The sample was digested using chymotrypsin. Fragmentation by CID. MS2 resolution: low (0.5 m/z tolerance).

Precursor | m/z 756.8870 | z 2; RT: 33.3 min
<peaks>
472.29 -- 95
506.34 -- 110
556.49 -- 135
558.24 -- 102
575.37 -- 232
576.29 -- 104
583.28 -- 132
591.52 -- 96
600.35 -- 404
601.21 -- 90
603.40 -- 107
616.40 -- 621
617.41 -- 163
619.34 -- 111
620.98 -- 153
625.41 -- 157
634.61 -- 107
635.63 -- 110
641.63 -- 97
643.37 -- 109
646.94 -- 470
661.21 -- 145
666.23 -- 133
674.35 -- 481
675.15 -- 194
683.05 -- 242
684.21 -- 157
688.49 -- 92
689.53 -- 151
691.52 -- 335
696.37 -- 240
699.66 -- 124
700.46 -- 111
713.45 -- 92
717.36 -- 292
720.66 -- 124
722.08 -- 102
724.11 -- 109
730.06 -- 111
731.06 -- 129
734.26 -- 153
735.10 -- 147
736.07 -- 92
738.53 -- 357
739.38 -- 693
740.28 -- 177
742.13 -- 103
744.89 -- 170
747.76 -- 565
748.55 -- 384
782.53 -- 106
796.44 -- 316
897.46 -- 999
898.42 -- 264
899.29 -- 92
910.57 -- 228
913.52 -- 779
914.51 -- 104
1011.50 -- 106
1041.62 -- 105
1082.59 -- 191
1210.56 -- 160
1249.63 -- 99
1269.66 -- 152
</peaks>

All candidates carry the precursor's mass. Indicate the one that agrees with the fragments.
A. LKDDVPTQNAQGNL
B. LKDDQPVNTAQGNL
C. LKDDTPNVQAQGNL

Answer: B

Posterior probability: 99%
Peak identities:
472.29 → b4
583.28 → b5-NH3
600.35 → b5
601.21 → b5 isotope
603.40 → y6
691.52 → b13++ or y13-H2O++
717.36 → y7
747.76 → prec-H2O++
796.44 → b7
910.57 → b8
913.52 → y9
914.51 → y9 isotope
1011.50 → b9
1041.62 → y10
1082.59 → b10
1210.56 → b11
1249.63 → b12-H2O